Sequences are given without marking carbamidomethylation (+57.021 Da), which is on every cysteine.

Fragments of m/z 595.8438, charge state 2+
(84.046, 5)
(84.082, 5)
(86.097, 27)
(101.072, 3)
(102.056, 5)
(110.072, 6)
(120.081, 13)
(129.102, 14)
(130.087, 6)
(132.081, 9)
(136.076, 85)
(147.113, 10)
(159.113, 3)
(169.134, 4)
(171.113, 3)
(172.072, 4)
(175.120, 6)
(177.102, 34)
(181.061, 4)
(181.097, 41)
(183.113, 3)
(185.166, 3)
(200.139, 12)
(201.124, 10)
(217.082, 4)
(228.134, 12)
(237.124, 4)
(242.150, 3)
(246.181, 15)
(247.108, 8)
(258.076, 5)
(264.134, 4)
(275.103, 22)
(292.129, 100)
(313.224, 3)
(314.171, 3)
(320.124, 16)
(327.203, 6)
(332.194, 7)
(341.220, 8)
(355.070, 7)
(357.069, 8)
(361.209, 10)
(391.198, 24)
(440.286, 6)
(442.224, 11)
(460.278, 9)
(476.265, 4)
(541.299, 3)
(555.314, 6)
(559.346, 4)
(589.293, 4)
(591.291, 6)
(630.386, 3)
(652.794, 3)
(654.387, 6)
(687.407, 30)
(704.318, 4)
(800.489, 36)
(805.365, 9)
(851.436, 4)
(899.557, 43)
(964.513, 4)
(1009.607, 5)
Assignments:
y1 +K: 147.113
y2 +V: 246.181
y3 +D: 361.209
y4 +V: 460.278
y5 +V: 559.346
y6 +A: 630.386
y7 +G: 687.407
y8 +I: 800.489
y9 +V: 899.557
b2 +YQ: 292.129
b3 +V: 391.198
y1-H2O: 129.102
y1-NH3: 130.087
y10-H2O: 1009.607
b2-NH3: 275.103
a2: 264.134
int(IG): 171.113
int(QV-CO): 200.139
int(QV): 228.134
int(IGA): 242.150
int(VVD): 314.171
int(GAVV): 327.203
int(QVI): 341.220
imm(Q-NH3): 84.046
imm(K-NH3): 84.082
imm(L/I): 86.097
imm(Q): 101.072
imm(Y): 136.076
Best match: YQVIGAVVDVK
P(correct): 0.99
Other contenders: none
Mods: none
Elemental formula: C55H91N13O16
Bond coverage: 9 of 10
From protein: ATP synthase subunit beta (BJF96_g6246, A0A2J8CRE1)
Neutral mass: 1189.673 Da
Order not fixed by the main ion series: Y1-Q2

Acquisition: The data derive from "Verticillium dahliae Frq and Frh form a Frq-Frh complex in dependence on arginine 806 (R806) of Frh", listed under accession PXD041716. The sample comes from Verticillium dahliae JR2. The sample: strain: JR2; material: mycelium; medium: simulated xylem medium; time: 2 days; extract: GFP pull-down eluate. Cleavage enzyme: trypsin. Mass spectrometer used: Q Exactive HF. The peak lists were processed by MaxQuant, which moves fragments of known charge to their 1+ m/z.